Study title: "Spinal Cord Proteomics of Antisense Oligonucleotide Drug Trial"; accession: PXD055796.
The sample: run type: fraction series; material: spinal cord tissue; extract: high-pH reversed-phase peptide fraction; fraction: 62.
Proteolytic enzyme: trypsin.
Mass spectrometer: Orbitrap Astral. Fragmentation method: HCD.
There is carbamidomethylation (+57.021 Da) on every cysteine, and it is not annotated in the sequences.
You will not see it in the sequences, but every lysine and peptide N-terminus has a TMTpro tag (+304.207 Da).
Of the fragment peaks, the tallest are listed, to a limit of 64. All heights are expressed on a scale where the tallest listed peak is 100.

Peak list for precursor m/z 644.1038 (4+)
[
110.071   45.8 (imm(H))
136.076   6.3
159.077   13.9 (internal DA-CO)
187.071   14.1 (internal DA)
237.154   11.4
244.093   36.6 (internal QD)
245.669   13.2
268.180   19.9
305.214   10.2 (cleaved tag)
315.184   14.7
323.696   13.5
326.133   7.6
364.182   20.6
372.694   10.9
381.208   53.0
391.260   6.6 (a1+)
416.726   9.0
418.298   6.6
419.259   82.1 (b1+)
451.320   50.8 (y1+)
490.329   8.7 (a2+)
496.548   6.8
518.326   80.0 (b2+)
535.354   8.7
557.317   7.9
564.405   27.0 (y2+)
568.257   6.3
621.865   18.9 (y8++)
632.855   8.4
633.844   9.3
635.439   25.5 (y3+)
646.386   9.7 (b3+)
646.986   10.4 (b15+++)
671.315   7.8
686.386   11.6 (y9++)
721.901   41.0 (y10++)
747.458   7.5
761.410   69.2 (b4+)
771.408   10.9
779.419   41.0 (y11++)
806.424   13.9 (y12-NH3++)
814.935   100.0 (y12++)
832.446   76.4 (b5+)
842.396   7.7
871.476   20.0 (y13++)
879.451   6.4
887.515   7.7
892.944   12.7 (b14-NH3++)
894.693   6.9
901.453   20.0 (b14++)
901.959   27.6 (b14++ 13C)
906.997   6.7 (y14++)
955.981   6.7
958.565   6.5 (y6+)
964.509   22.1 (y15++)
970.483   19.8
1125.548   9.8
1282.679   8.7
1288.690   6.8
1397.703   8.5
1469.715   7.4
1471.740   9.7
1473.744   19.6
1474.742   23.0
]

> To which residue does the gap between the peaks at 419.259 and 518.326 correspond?
Taking the difference yields 99.067, in agreement with valine (V), residue mass 99.068.

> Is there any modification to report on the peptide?
Modifications to report: none.

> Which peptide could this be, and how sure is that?
NVQDAIADAEQRGEHALK
Chance of being right: 0.99

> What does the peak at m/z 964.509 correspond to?
mz=964.509; ion=y15++; description=the last 15 residues (DAIADAEQRGEHALK), charge 2+

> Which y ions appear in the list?
y1, y2, y3, y6, y8, y9, y10, y11, y12, y13, y14 and y15.